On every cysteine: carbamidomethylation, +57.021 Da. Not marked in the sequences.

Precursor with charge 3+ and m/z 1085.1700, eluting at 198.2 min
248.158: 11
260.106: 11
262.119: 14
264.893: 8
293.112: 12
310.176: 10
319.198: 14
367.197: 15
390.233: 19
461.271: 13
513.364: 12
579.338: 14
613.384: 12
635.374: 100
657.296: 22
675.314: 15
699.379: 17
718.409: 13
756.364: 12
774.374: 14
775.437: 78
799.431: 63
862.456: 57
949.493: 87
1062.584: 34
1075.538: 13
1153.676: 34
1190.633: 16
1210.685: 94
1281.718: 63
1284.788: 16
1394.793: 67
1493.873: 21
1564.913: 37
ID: FNVGEDCPLFDGLYEFCQLSSGGSLAAATK
Certainty: very likely, 90%
Calculated monoisotopic mass: 3252.4744 Da | Matched intensity: 34% | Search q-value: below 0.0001 | Neutral mass: 3252.488 Da | Residues whose order the peaks leave open: F1-N2, V3-C17, G23-L25, T29-K30
Peak identities: y2 at 248.16 | b2 at 262.12 | y3 at 319.20 | y4 at 390.23 | y5 at 461.27 | y8 at 718.41 | y9 at 775.44 | y10 at 862.46 | y11 at 949.49 | y12 at 1062.58 | y13 at 1190.63

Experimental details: Sample source (organism): Caenorhabditis elegans. Sample details: material: whole worms; extract: tryptic digest of worm lysate. The sample was digested using trypsin. The mass spectrometer used for acquisition was Q Exactive.